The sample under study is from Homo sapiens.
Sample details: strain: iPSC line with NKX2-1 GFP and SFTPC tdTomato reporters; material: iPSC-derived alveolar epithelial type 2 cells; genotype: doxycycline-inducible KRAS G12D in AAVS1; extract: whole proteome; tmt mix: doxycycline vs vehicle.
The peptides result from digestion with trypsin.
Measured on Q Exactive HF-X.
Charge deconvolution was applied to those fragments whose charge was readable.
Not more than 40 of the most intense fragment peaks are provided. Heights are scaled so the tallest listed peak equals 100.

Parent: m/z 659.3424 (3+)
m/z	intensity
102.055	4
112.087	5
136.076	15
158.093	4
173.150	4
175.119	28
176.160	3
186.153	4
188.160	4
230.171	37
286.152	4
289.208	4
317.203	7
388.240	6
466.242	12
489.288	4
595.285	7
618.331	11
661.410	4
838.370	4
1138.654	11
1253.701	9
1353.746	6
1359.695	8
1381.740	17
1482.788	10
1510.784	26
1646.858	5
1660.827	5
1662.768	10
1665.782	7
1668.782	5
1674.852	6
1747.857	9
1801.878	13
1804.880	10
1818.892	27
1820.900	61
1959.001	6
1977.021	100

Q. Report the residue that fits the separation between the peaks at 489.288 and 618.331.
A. Spacing 129.043 -> glutamate (E), residue mass 129.043.

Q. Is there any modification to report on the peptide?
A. Yes. The peptide carries the following: a TMT 6/10/11-plex tag on the N-terminus and a TMT 6/10/11-plex tag on K6.

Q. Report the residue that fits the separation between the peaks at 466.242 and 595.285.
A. Here the gap is 129.043, a match for glutamate (E) with its residue mass of 129.043.

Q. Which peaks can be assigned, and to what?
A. y1 +R (175.119) | y3 +YQ (466.242) | y4 +E (595.285) | y6 +NE (838.370) | b1 +[TMT6plex]-S (317.203) | b2 +A (388.240) | b3 +T (489.288) | b4 +E (618.331) | b6 +YK[TMT6plex] (1138.654) | b8 +NE (1381.740) | b9 +E (1510.784) | y1-17 (158.093) | y2-17 (286.152) | a1 (289.208) | a8 (1353.746) | a9 (1482.788) | imm. E (102.055) | imm. R-17 (112.087) | imm. Y (136.076) | whole tag (230.171)

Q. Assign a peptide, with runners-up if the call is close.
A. [TMT6plex]-SATEYK[TMT6plex]NEEYQR, probability 0.99

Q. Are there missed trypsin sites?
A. Missed cleavage count: 1; located after K6.

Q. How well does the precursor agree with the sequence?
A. Expected m/z 659.3424; deviation +0.1 ppm.